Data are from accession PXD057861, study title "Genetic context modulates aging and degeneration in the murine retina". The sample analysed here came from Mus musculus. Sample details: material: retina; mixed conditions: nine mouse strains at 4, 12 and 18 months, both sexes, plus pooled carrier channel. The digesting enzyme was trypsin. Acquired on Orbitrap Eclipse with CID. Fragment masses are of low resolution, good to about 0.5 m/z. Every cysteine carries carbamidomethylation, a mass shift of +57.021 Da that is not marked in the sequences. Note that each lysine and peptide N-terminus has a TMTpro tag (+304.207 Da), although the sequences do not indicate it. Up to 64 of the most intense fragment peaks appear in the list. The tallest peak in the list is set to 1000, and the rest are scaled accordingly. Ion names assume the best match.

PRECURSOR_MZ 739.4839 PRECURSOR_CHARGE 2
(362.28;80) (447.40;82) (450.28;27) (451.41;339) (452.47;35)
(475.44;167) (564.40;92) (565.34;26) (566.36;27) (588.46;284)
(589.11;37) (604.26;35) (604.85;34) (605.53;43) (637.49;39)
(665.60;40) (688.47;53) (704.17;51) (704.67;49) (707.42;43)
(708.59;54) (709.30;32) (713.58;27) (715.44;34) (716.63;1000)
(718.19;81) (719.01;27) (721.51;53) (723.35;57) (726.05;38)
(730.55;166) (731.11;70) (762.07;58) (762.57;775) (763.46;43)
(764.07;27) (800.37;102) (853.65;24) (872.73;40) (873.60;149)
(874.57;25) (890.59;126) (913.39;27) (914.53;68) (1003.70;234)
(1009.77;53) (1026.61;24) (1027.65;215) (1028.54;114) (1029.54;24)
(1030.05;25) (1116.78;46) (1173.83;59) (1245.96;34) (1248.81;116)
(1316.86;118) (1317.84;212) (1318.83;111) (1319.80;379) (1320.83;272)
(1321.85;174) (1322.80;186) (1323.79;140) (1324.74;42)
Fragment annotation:
451.41 y1 +K
564.40 y2 +L
665.60 y3 +T
762.57 y4 +P
890.59 y5 +Q
1003.70 y6 +L
1116.78 y7 +I
362.28 b1 +G
475.44 b2 +I
588.46 b3 +L
716.63 b4 +Q
914.53 b6 +PT
1027.65 b7 +L
873.60 y5-NH3
1009.77 b7-H2O
447.40 a2
688.47 a4
730.55 parent-H2O++
452.47 y1 M+1
565.34 y2 M+1
763.46 y4 M+1
874.57 y5-NH3 M+1
1028.54 b7 M+1
Best hit: GILQPTLK - confident, 99%
Calculated monoisotopic mass: 1476.9525 Da | Error: +0.5 ppm | Share of listed intensity explained: 58% | Bonds covered: 7 of 7 | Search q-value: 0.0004 | Source protein: Phosphatidate cytidylyltransferase 1 (Cds1, P98191) | Position in protein: 453-460 | Protein's organism: Mus musculus | Precursor neutral mass: 1476.953 Da